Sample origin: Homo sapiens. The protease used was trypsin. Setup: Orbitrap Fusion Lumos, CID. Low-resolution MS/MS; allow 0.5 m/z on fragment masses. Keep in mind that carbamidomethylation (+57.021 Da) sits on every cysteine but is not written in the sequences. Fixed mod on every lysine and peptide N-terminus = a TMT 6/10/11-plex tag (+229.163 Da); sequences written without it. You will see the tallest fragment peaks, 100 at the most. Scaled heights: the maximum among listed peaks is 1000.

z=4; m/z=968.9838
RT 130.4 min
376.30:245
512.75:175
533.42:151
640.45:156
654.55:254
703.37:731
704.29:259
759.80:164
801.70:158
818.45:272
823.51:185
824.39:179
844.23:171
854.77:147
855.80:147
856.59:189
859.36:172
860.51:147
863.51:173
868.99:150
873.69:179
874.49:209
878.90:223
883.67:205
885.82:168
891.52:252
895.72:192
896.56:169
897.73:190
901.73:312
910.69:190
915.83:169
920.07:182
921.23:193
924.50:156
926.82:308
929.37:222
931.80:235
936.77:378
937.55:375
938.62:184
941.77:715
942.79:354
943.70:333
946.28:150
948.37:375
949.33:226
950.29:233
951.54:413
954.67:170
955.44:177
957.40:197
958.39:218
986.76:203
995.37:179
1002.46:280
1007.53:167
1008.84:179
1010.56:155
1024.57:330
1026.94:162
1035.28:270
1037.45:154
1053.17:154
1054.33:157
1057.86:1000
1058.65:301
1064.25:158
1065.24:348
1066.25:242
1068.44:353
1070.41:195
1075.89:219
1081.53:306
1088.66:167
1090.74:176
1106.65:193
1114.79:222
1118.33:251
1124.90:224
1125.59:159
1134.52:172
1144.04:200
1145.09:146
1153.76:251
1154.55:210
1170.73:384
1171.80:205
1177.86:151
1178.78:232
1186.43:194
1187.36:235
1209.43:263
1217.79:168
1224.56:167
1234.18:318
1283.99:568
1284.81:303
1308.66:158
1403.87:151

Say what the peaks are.
y_6 at 703.37; y_7 +D at 818.45; y_8 +H at 955.44; y_9 +L at 1068.44; y_16^2 at 951.54; y_19^2 +GAV at 1065.24; y_20^2 +V at 1114.79; y_21^2 +Q at 1178.78; y_23^2 +PL at 1283.99; b_5 at 874.49; b_6 +Q at 1002.46; b_8 +PA at 1170.73; b_9^2 +H at 654.55; b_12^2 +PLQ at 823.51; b_14^2 +VG at 901.73; b_16^2 +AV at 986.76; b_18^2 +YL at 1124.90; b_20^2 +GE at 1217.79; b_26^3 at 1057.86; b_7-H2O at 1081.53; y_6 iso1 at 704.29; b_8 iso1 at 1171.80

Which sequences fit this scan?
LWSEEQPAHPLQVGAVYLGEEELLHDPMGQDR - 99%